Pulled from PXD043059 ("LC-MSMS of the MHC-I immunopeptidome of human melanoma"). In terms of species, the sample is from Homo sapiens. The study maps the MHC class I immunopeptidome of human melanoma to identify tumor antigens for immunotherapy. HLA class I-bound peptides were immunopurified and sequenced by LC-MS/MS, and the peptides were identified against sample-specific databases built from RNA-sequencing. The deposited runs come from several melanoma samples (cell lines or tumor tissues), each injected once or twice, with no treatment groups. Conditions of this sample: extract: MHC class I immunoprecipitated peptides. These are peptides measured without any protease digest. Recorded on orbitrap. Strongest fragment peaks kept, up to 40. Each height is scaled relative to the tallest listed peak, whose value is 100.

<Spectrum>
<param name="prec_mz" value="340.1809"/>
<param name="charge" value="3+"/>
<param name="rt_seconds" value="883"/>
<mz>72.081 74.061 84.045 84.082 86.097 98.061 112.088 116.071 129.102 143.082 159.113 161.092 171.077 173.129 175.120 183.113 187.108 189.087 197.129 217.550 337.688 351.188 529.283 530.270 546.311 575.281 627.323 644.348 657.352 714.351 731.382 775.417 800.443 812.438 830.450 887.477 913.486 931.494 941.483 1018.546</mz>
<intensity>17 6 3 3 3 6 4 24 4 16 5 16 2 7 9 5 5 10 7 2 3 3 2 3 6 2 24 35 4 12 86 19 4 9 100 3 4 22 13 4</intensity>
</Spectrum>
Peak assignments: {"830.45": "y7", "731.38": "y6", "644.35": "y5", "627.32": "y5-NH3", "931.49": "y8", "72.08": "imm(V)", "161.09": "a2", "714.35": "y6-NH3", "189.09": "b2", "175.12": "y1", "812.44": "y7-H2O", "74.06": "imm(T)", "159.11": "internal-VS-CO", "187.11": "internal-VS", "913.49": "y8-H2O", "112.09": "imm(R-NH3)", "84.05": "imm(E-H2O)", "530.27": "y4-NH3", "171.08": "b2-H2O", "529.28": "y4-H2O"}
Likeliest peptide: STVSPSRER
How sure: 99%
Lower-ranked matches: n/a
Chemical formula: C40H71N15O16 | Calculated monoisotopic mass: 1017.5203 Da | Error: +0.5 ppm | Share of listed intensity explained: 73% | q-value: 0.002 | Protein's organism: Homo sapiens | Order not fixed by the main ion series: P5-E8